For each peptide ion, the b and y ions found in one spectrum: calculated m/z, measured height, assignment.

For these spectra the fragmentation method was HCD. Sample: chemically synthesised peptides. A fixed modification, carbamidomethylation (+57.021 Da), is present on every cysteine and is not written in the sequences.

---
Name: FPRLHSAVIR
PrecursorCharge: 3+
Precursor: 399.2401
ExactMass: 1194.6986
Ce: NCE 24
mzs: [175.119,273.174,288.203,326.190,341.703,369.706,387.271,405.224,454.759,458.309,476.296,514.314,524.822,545.341,651.373]
intensities: [82,41,82,306,41,184,224,82,41,245,122,41,1000,490,102]
label: ["y1","y5(2+)","y2","b5(2+)","y6(2+)","b6(2+)","y3","b7(2+)","b8(2+)","y4","y8(2+)","b4","y9(2+)","y5","b5"]

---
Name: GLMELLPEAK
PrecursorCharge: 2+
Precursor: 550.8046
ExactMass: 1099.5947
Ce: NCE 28
mzs: [147.113,171.113,218.150,302.153,347.193,431.196,444.245,465.752,544.280,557.329,657.364,670.413,799.456,930.496]
intensities: [30,260,160,160,30,160,1000,420,140,540,60,780,800,480]
label: ["y1","b2","y2","b3","y3","b4","y4","y8(2+)","b5","y5","b6","y6","y7","y8"]

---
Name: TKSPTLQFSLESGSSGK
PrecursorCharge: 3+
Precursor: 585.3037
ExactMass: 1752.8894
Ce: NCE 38
mzs: [147.113,204.134,230.150,258.145,261.630,291.166,314.687,317.182,378.198,378.716,435.220,515.282,522.252,628.366,651.294,756.425,764.378,851.411,903.493,990.525,998.479,1126.537]
intensities: [390,290,350,20,20,450,30,110,330,50,480,220,1000,140,790,150,450,500,30,30,290,20]
label: ["y1","y2","b2","b5(2+)","y6(2+)","y3","b6(2+)","b3","y4","b7(2+)","y5","b5","y6","b6","y7","b7","y8","y9","b8","b9","y10","y11"]

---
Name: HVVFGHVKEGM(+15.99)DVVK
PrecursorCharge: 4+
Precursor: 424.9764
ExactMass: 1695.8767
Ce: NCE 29
mzs: [147.113,237.135,246.181,304.160,336.203,339.180,345.191,345.250,364.198,386.538,388.714,405.545,451.552,452.761,454.568,460.277,461.239,483.271,484.575,487.590,510.773,517.283,517.598,520.613,540.293,545.793,579.303,607.312,607.814,619.311,664.333,676.824,681.348,726.359,730.882,776.420,793.376,921.471,1020.539]
intensities: [827,961,365,19,481,539,38,212,58,308,115,96,1000,38,173,289,231,115,192,115,289,38,19,19,558,77,154,38,212,96,96,519,404,192,77,77,173,77,19]
label: ["y1","b2","y2","y5(2+)","b3","b6(2+)","b9(3+)","y3","b10(3+)","y10(3+)","b7(2+)","y11(3+)","b12(3+)","b8(2+)","y12(3+)","y4","y8(2+)","b4","b13(3+)","y13(3+)","y9(2+)","b9(2+)","b14(3+)","y14(3+)","b5","b10(2+)","y10(2+)","y5","y11(2+)","b11(2+)","y6","b12(2+)","y12(2+)","b13(2+)","y13(2+)","b7","y7","y8","y9"]

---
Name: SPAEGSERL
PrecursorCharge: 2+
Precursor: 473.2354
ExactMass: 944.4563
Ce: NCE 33
mzs: [185.092,256.129,288.203,385.172,407.688,417.246,429.719,504.278,561.299,690.342,761.379,858.432]
intensities: [430,250,60,60,20,30,580,70,770,720,1000,40]
label: ["b2","b3","y2","b4","b8(2+)","y3","y8(2+)","y4","y5","y6","y7","y8"]

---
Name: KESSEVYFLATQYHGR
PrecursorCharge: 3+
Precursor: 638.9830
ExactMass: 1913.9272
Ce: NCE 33
mzs: [173.092,175.119,232.140,258.145,266.635,330.664,369.199,381.188,412.195,416.707,473.249,485.729,532.263,542.271,546.783,561.251,660.321,761.369,823.383,829.402,832.406,945.490,970.452,1083.536,1092.558]
intensities: [98,49,268,73,49,49,244,317,73,171,146,73,610,98,73,146,903,781,683,122,1000,415,512,146,171]
label: ["b3(2+)","y1","y2","b2","y4(2+)","y5(2+)","y3","y6(2+)","b7(2+)","y7(2+)","y8(2+)","b8(2+)","y4","b9(2+)","y9(2+)","b5","y5","y6","b7","y14(2+)","y7","y8","b8","b9","y9"]

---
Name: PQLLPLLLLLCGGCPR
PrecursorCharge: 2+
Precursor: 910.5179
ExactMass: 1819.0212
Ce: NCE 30
mzs: [175.119,226.119,272.172,339.203,452.287,546.245,549.340,706.276,819.360,932.444,1045.528,1158.612,1271.696,1368.749,1481.833,1594.917]
intensities: [70,700,60,1000,250,70,20,90,100,150,160,90,50,920,90,70]
label: ["y1","b2","y2","b3","b4","y5","b5","y6","y7","y8","y9","y10","y11","y12","y13","y14"]

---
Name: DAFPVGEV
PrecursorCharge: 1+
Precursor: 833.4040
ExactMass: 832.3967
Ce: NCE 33
mzs: [118.086,187.071,247.129,304.150,334.140,403.219,431.193,500.271,530.261,587.282,647.340]
intensities: [20,290,30,110,250,100,200,1000,60,20,90]
label: ["y1","b2","y2","y3","b3","y4","b4","y5","b5","b6","y6"]

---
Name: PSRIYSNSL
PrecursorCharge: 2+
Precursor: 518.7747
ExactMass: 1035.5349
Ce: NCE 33
mzs: [132.102,185.092,219.134,309.174,333.177,341.193,352.690,409.711,420.209,453.227,454.277,617.341,704.373,818.416,852.457,905.448,939.489]
intensities: [440,40,680,110,30,260,150,340,20,230,180,450,370,1000,40,330,150]
label: ["y1","b2","y2","b5(2+)","y3","b3","b6(2+)","b7(2+)","y4","b8(2+)","b4","b5","b6","b7","y7","b8","y8"]